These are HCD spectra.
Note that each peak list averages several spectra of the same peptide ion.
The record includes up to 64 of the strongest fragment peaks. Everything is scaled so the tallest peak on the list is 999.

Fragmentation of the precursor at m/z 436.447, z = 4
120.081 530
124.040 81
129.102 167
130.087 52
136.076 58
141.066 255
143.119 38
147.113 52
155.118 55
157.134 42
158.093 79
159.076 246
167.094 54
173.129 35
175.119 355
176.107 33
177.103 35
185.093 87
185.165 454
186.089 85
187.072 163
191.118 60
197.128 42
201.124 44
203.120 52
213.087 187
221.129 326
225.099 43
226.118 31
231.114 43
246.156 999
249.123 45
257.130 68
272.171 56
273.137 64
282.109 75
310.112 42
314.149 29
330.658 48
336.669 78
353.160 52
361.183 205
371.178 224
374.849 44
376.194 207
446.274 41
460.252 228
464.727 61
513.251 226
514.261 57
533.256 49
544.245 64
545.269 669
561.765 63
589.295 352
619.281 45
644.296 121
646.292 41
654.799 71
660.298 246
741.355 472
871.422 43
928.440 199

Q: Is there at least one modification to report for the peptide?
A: None.

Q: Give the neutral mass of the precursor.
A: With 1.00728 as the proton mass, (m/z − 1.00728) × 4 = 1741.759 Da.

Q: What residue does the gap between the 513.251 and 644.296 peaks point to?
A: The distance between the peaks is 131.045, which fits the residue mass of methionine (M), 131.040.

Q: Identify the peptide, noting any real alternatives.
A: GETFADGHGQVMHSNR (confidence 99%)

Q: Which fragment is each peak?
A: 120.081 (immonium F) | 158.093 (y1-NH3) | 159.076 (a2) | 175.119 (y1) | 187.072 (b2) | 257.130 (y4++) | 310.112 (internal DGH) | 374.849 (y10+++) | 376.194 (y3) | 464.727 (y8++) | 513.251 (y4) | 514.261 (y4 iso1) | 533.256 (y9++) | 561.765 (y10++) | 619.281 (y11++) | 644.296 (y5) | 646.292 (y12-NH3++) | 654.799 (y12++) | 871.422 (y7) | 928.440 (y8)

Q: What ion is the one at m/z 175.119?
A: You are looking at y1 at m/z 175.119, which corresponds to the last residue (R), charge 1+.